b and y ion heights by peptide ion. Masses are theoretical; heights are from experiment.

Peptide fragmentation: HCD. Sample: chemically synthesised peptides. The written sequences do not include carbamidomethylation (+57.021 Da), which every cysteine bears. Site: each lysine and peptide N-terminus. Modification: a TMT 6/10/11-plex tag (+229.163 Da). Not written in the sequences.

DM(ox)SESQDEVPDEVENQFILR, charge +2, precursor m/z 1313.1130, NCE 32
175.119[440] y1|288.203[150] y2|345.197[729] b1|401.287[130] y3|492.233[160] b2
548.355[150] y4|579.265[80] b3|676.414[100] y5|708.307[330] b4|790.457[420] y6
795.339[120] b5|919.500[230] y7|923.398[120] b6|1018.568[250] y8|1038.425[440] b7
1147.611[669] y9|1167.467[380] b8|1262.638[60] y10|1266.536[579] b9|1359.690[999] y11
1458.759[140] y12|1478.615[80] b11|1587.801[170] y13|1607.658[30] b12|1702.828[50] y14

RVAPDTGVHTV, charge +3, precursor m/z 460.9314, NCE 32
110.071[649] imm. H|118.086[80] y1|193.639[40] b1 2+|219.134[190] y2|278.692[20] b3 2+
356.193[30] y3|384.732[270] b5 2+|435.256[20] b6 2+|463.766[430] b7 2+|513.301[999] b8 2+
581.830[120] b9 2+|613.330[50] y6|632.354[20] b10 2+|768.457[30] b5|926.526[110] b7
1025.594[80] b8

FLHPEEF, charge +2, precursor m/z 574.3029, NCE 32
166.086[60] y1|295.129[30] y2|362.721[40] b4 2+|377.239[160] b1|424.171[20] y3
427.242[440] b5 2+|490.323[549] b2|491.763[320] b6 2+|521.224[290] y4|627.382[999] b3
853.477[30] b5

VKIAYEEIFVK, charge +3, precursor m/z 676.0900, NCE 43
329.239[240] b1|343.752[470] b2 2+|376.276[999] y1|400.294[470] b3 2+|435.812[719] b4 2+
475.344[519] y2|517.344[300] b5 2+|581.865[609] b6 2+|622.413[509] y3|646.387[779] b7 2+
686.497[130] b2|702.929[130] b8 2+|735.497[130] y4|776.463[20] b9 2+|799.581[60] b3
849.516[30] y10 2+|864.539[70] y5|870.618[80] b4|993.582[40] y6|1033.681[40] b5
1156.645[30] y7|1162.724[50] b6|1227.682[20] y8|1291.766[70] b7|1404.850[10] b8

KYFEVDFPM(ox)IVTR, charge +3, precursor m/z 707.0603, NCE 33
175.119[210] y1|276.167[40] y2|294.218[120] b1 2+|366.707[60] y6 2+|375.235[30] y3
375.749[140] b2 2+|440.241[10] y7 2+|449.284[160] b3 2+|488.319[50] y4|513.805[440] b4 2+
563.339[160] b5 2+|587.428[40] b1|620.853[999] b6 2+|635.354[20] y5|694.387[360] b7 2+
732.407[90] y6|742.913[60] b8 2+|872.973[10] b10 2+|879.476[70] y7|922.507[10] b11 2+
994.503[30] y8|1026.602[20] b4|1093.571[20] y9|1125.671[10] b5|1222.614[10] y10
1240.698[30] b6|1387.766[10] b7

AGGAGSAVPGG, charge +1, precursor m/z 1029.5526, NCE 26
230.114[10] y3|301.207[10] b1|486.287[30] b4|543.309[10] b5|630.341[40] b6
701.378[250] b7|800.446[999] b8|954.521[20] b10

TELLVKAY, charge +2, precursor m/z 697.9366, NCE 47
182.081[20] y1|331.218[240] b1|460.260[999] b2|571.881[40] b6 2+|573.345[889] b3
610.376[190] y3|686.429[549] b4|709.445[90] y4|785.497[150] b5|822.529[50] y5
935.613[20] y6

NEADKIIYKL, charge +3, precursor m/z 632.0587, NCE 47
344.213[360] b1|473.256[440] b2|489.360[330] y2|508.792[420] b5 2+|544.293[190] b3
565.335[320] b6 2+|618.428[100] y6 2+|621.877[140] b7 2+|652.423[500] y3|659.320[999] b4
703.408[40] b8 2+|765.507[300] y4|878.591[90] y5|1016.578[60] b5